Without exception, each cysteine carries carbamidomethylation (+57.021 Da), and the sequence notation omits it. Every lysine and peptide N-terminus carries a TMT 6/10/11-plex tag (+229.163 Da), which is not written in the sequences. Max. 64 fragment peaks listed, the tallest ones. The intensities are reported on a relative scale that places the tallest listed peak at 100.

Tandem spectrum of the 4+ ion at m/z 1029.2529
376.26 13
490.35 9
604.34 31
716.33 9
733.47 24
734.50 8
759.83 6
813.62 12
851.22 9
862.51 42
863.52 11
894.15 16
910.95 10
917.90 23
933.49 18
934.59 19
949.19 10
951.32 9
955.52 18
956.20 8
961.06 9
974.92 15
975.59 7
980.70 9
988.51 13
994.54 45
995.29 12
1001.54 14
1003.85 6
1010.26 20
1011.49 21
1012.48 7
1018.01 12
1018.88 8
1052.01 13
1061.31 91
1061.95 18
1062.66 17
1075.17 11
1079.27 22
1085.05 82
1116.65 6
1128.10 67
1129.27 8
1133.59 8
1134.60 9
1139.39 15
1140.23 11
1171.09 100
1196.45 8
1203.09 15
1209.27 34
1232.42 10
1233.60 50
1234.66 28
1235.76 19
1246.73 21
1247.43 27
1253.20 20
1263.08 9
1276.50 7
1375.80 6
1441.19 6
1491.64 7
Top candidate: DSASQGTGQGDPGPAAGHHAQPLALQATEAEAEENNK via the M+1 peak (prob. 80%)
Explained peaks: y29^3+ or b31^3+ (1061.31); b11 (1233.60); b29^3+ (994.54); y5 (862.51); y3 (604.34); b11 isotope (1234.66); y4 (733.47); b21^2+ (1079.27); b36^3+ (1246.73); y6 or b8 (933.49); y7 (1062.66); b26^3+ (894.15); y1 (376.26); y5 isotope (863.52); b18^2+ (910.95); b25^3+ (851.22); y26^3+ (961.06); y2 (490.35); b28^3+ (951.32); y4 isotope (734.50); y8 (1133.59); b25^2+ (1276.50); y8-NH3 (1116.65); y26^2+ (1441.19); b27^2+ (1375.80)

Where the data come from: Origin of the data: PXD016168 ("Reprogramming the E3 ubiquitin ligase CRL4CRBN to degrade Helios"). Material from Homo sapiens was analysed. The sample: run type: fraction series; strain: Jurkat; material: cells; health: T-cell acute lymphoblastic leukemia cell line; time: 4 hours; tmt channels: vehicle (DMSO) x3, ALV1 1 µM, ALV2 1 µM; fraction: 14. Proteins were cut into peptides with trypsin. For these measurements the instrument was Orbitrap Fusion Lumos and fragmentation was done by CID. Fragment tolerance: 0.5 m/z.